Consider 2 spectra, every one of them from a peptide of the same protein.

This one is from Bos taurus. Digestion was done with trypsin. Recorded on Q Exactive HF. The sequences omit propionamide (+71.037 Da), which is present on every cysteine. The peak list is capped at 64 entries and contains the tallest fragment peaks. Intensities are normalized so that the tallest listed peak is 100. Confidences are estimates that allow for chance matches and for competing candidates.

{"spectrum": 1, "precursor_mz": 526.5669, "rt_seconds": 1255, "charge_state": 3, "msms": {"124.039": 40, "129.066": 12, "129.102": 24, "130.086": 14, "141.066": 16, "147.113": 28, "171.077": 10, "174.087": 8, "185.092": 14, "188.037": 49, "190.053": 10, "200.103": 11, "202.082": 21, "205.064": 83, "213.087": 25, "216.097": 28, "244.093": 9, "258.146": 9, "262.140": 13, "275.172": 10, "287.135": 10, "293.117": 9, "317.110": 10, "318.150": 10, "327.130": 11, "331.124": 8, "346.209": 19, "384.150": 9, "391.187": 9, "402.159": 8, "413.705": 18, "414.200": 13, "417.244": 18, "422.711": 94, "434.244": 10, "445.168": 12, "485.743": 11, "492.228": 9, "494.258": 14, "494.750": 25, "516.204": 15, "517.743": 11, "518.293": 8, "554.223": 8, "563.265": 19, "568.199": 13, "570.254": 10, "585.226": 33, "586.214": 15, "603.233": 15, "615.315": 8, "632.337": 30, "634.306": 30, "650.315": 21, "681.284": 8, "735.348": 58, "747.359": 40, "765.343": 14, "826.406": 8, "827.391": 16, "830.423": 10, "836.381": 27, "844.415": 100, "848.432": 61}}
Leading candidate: NSDQASMPDNTAAQK, 0.99
Peak assignments: 129.102 = y1-H2O; 130.086 = y1-NH3; 147.113 = y1; 174.087 = a2; 185.092 = internal PD-CO; 200.103 = internal QA; 202.082 = b2; 213.087 = internal PD; 244.093 = internal DQ; 258.146 = y2-NH3; 275.172 = y2; 317.110 = b3; 327.130 = internal PDN; 331.124 = internal SDQ; 346.209 = y3; 413.705 = y8-H2O++; 414.200 = y8-NH3++; 417.244 = y4; 422.711 = y8++; 445.168 = b4; 516.204 = b5; 518.293 = y5; 570.254 = internal PDNTAA; 585.226 = b6-H2O; 586.214 = b6-NH3; 603.233 = b6; 615.315 = y6-NH3; 632.337 = y6; 747.359 = y7; 826.406 = y8-H2O; 827.391 = y8-NH3; 844.415 = y8
Another precursor seems to contribute: TNADTDGMVK [z=2] - 216.097 = b2; 287.135 = b3; 402.159 = b4; 434.244 = y4; 650.315 = y6; 765.343 = y7; 836.381 = y8

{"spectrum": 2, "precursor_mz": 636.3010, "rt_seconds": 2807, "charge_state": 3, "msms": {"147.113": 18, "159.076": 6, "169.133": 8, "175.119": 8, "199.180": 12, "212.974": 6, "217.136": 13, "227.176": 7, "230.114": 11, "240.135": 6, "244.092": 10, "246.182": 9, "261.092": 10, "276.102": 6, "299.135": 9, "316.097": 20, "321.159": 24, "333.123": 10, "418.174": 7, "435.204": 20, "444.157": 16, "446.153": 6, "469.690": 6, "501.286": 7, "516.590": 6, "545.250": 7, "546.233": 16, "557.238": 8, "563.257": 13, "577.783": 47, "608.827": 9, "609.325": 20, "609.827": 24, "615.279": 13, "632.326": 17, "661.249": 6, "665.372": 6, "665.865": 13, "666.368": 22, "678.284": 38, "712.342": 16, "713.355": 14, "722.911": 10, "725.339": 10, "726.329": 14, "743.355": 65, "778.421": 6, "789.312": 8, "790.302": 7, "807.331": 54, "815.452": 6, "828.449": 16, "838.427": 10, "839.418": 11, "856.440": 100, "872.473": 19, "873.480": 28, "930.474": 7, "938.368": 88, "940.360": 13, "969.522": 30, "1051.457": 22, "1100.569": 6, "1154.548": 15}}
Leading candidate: KLEEDQIIMEDQNCK, 0.99
Peak assignments: 147.113 = y1; 199.180 = internal II-CO; 227.176 = internal II; 244.092 = internal DQ; 261.092 = internal ME; 321.159 = y2; 418.174 = y3-NH3; 435.204 = y3; 469.690 = y7++; 545.250 = y4-H2O; 546.233 = y4-NH3; 563.257 = y4; 678.284 = y5; 725.339 = b6-H2O; 726.329 = b6-NH3; 743.355 = b6; 789.312 = y6-H2O; 790.302 = y6-NH3; 807.331 = y6; 828.449 = a7; 838.427 = b7-H2O; 839.418 = b7-NH3; 856.440 = b7; 938.368 = y7; 969.522 = b8; 1051.457 = y8; 1100.569 = b9

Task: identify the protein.
Myosin-9 (MYH9, F1MQ37).